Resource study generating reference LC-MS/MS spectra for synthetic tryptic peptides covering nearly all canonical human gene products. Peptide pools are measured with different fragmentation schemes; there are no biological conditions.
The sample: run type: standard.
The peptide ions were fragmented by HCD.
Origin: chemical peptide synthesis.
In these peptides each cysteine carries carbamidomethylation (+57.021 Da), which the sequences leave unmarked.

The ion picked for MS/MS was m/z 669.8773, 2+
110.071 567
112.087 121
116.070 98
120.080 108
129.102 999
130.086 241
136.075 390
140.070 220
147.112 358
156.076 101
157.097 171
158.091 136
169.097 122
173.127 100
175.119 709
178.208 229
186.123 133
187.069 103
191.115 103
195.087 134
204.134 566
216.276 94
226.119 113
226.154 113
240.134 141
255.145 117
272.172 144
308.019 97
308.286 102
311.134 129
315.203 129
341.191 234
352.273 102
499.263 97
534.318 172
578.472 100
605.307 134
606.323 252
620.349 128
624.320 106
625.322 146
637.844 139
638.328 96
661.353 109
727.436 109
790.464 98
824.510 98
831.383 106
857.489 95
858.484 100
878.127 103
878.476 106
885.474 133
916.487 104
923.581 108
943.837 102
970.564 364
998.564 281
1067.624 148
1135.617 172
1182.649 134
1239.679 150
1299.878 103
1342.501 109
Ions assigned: y1 +K 147.11, y2 +G 204.13, y3 +H 341.19, y7 824.51, y8 +V 923.58, y10 +GS 1067.62, y10++ 534.32, y11 +D 1182.65, y12 +G 1239.68, y12++ 620.35, b2 +VG 157.10, b9 885.47, b10 +I 998.56, b11 +H 1135.62, y1-NH3 130.09, y2-H2O 186.12, b4-H2O 311.13, a2 129.10, a10 970.56, precursor-NH3++ 661.35, int(HG) 195.09, Imm-H 110.07, Imm-R-NH3 112.09
Peptide: VGDGSVLRTIHGK, probability 0.99
Modified residues: none | Monoisotopic mass: 1337.7415 Da | Explained intensity: 49% | Precursor neutral mass: 1337.740 Da